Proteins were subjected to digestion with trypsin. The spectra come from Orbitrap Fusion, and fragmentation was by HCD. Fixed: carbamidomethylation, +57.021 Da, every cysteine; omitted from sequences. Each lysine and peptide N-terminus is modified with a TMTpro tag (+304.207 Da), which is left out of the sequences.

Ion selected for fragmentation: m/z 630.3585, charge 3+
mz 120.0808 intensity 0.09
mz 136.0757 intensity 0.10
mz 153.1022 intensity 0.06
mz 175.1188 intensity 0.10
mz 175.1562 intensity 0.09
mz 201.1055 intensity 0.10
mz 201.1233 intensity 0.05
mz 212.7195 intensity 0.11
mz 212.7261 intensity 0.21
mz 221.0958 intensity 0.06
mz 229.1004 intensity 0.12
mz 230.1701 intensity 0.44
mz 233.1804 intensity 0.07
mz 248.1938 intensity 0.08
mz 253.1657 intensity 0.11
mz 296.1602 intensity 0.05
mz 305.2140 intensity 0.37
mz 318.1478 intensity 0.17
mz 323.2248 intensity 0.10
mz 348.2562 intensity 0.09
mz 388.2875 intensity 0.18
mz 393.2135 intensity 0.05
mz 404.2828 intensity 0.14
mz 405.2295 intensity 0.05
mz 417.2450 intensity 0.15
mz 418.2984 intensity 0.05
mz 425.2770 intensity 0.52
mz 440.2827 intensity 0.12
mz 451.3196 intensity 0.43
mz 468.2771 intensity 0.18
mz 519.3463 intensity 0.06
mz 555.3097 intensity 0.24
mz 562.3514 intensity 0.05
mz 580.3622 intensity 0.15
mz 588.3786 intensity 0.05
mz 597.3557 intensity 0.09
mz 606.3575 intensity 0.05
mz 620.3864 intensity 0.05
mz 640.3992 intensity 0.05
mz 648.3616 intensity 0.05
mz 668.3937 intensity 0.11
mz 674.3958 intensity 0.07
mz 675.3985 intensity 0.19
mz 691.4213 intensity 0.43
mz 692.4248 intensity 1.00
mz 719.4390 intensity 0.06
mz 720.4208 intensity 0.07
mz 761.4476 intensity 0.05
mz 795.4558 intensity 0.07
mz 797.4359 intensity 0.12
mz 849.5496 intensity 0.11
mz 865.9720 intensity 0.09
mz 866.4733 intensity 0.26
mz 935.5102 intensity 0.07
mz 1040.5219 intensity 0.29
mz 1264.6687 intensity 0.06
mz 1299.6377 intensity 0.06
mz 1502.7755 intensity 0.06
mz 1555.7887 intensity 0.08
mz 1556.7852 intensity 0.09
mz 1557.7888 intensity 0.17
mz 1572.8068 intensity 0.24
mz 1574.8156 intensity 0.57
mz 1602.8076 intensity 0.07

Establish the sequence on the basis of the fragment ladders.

A neutral mass of 1888.054 Da follows from the precursor at m/z 630.3585 with charge 3+.

In the y series, reading runs from the C-terminus and begins at water plus a proton (19.018):
y1 451.3196: +432.3018 = K(+304.21)
y2 580.3622: +129.0426 = E
y4 849.5496: +269.1874 = maybe L/I + R; order not shown
Interval from the last y ion to the full peptide (MH+): 1039.51 = residues not identified by this step

Take a proton (1.007) as the start and read the b series from the N-terminus:
b1 468.2771: +467.2698 = Y with the terminal +304.21
b2 555.3097: +87.0326 = S
b3 668.3937: +113.0840 = L/I
b4 797.4359: +129.0422 = E
b6 1040.5219: +243.0860 = maybe D + Q, or E + N, or G + W; order not shown

From these steps alone: YSLE[gap 243.0860][gap 269.1874]EK. L is written for L/I.

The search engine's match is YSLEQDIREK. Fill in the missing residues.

QD accounts for the 243.0860 gap (calc. 243.086).
IR accounts for the 269.1874 gap (calc. 269.185).
Its calculated mass is 1888.055 Da, and the precursor gives 1888.054.

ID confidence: 0.99
Peak annotations:
- immonium Y, 136.0757
- cleaved tag, 305.2140
- y4++, 425.2770
- a1, 440.2827
- y1, 451.3196
- b1, 468.2771
- b2, 555.3097
- y2-H2O, 562.3514
- y2, 580.3622
- a3, 640.3992
- b3, 668.3937
- y3-NH3, 719.4390
- b4, 797.4359
- y4, 849.5496
- b6, 1040.5219